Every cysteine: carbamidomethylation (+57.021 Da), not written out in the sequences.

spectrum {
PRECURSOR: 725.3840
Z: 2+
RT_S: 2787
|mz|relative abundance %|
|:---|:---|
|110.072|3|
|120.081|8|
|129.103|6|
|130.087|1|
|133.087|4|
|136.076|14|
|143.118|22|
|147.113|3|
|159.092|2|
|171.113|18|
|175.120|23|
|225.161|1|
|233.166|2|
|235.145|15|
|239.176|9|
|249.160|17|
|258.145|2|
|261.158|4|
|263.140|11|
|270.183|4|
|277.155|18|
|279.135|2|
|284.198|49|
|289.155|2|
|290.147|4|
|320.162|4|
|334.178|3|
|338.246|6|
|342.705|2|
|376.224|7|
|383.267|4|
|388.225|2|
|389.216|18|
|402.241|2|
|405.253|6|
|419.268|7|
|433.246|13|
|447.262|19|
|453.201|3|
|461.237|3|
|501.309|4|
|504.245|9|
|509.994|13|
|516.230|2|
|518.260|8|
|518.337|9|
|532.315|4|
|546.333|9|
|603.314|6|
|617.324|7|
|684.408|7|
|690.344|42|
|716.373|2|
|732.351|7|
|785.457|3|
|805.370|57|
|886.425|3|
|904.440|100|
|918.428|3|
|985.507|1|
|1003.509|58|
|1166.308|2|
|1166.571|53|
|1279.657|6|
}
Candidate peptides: {"GIIYVVDSVDVDR": "very high"}
PTMs: none
Intensity explained: 79%
Organism: Homo sapiens
What each peak is: 136.076 is Y immonium, 143.118 is a2, 171.113 is b2, 175.120 is y1, 235.145 is int. YV-28, 249.160 is int. IY-28, 263.140 is int. YV, 277.155 is int. IY, 284.198 is b3, 290.147 is y2, 376.224 is int. IYV, 389.216 is y3, 419.268 is a4, 447.262 is b4, 504.245 is y4, 518.337 is a5, 546.333 is b5, 603.314 is y5, 690.344 is y6, 716.373 is p-18^2+, 805.370 is y7, 886.425 is y8-18, 904.440 is y8, 985.507 is y9-18, 1003.509 is y9, 1166.571 is y10, 1279.657 is y11

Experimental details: Origin (species): Homo sapiens. These are HCD spectra.